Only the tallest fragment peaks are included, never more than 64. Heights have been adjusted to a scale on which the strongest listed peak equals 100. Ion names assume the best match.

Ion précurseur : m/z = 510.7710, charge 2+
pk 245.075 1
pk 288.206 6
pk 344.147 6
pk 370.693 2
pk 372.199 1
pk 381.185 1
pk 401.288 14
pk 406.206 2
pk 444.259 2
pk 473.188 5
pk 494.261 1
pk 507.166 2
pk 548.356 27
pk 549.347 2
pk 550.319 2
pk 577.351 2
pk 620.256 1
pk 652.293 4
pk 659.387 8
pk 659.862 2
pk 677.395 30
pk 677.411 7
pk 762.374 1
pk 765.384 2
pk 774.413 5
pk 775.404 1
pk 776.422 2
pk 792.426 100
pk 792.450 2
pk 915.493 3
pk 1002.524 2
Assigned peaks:
  792.426 y6
  677.395 y5
  548.356 y4
  401.288 y3
  659.387 y5-H2O
  288.206 y2
  344.147 b3
  774.413 y6-H2O
  473.188 b4
  444.259 y7-H2O^2+
  245.075 internal DE
  620.256 b5
  775.404 y6-NH3
Interpretation: DLDEFILR (confidence 99%)
Mods: none; Mass error: -1.3 ppm; Backbone bonds with an ion: 5 of 7; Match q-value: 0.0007; Source protein: Internal (Core) protein (A0A6M4B765); Precursor neutral mass: 1019.527 Da; Residues whose order the peaks leave open: D1-L2, L7-R8

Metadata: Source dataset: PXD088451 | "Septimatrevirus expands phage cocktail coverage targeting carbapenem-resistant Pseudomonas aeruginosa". Digestion of the proteins employed trypsin. Instrument: timsTOF HT.